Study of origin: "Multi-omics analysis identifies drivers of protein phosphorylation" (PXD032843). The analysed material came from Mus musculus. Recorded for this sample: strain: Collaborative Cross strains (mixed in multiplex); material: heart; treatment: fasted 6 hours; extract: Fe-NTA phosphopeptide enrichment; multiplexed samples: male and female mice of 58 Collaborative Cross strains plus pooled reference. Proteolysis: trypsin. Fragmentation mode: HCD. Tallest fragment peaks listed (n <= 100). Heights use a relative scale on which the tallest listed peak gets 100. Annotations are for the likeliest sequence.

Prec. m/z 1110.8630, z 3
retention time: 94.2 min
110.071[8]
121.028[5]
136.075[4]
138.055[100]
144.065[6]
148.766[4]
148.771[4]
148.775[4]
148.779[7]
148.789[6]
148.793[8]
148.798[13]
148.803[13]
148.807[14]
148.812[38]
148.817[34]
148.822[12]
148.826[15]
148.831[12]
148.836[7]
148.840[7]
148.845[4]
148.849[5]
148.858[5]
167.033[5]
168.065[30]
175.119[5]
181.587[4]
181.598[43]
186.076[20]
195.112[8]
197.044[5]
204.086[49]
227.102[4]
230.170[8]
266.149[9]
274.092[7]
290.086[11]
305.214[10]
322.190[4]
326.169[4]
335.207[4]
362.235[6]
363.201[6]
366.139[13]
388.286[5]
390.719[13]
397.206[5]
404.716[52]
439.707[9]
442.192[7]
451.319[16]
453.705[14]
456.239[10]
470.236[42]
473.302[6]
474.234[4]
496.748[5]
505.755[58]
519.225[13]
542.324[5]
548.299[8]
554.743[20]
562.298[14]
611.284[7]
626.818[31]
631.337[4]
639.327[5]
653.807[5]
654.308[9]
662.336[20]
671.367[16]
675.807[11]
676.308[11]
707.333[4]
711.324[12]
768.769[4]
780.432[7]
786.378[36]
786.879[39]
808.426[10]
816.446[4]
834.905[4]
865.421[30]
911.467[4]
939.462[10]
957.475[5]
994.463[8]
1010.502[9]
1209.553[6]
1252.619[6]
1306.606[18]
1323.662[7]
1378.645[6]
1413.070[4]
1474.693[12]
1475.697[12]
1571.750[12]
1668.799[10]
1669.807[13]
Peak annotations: 175.119 is y1, 639.327 is y5, 865.421 is y7, 994.463 is y8, 1209.553 is y10, 1306.606 is y11, 653.807 is y11 2+, 1474.693 is y13, 1571.750 is y14, 786.378 is y14 2+, 1668.799 is y15, 834.905 is y15 2+, 473.302 is b2, 453.705 is b5 2+, 519.225 is b6 2+, 554.743 is b7 2+, 611.284 is b8 2+, 675.807 is b9 2+, 711.324 is b10 2+, 542.324 is b3-H3PO4, 671.367 is b4-H3PO4, 808.426 is b5-H3PO4, 404.716 is b5-H3PO4 2+, 939.462 is b6-H3PO4, 470.236 is b6-H3PO4 2+, 1010.502 is b7-H3PO4, 505.755 is b7-H3PO4 2+, 562.298 is b8-H3PO4 2+, 1252.619 is b9-H3PO4, 626.818 is b9-H3PO4 2+, 1323.662 is b10-H3PO4, 662.336 is b10-H3PO4 2+, 195.112 is internal-PP, 227.102 is internal-EP, 266.149 is internal-PPA, 326.169 is internal-PEV, 363.201 is internal-PPPA, 397.206 is internal-PEVA, 442.192 is internal-PSQE, 110.071 is immonium H, 136.075 is immonium Y, 305.214 is cleaved tag, 676.308 is b9 2+ isotope, 786.879 is y14 2+ isotope, 1475.697 is y13 isotope, 1669.807 is y15 isotope
Peptide candidates:
1) [+304.2071]-PAS[+79.9663]EHMAIEALQPPPAPSQEPEVAMYR (99%)
Molecular formula: C137[13C]7H226N35[15N]2O47PS2
Matched intensity: 50%
Backbone bonds with an ion: 16 of 26
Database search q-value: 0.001
Protein match: Junctophilin-2 (Jph2, Q9ET78)
Residues: 531-557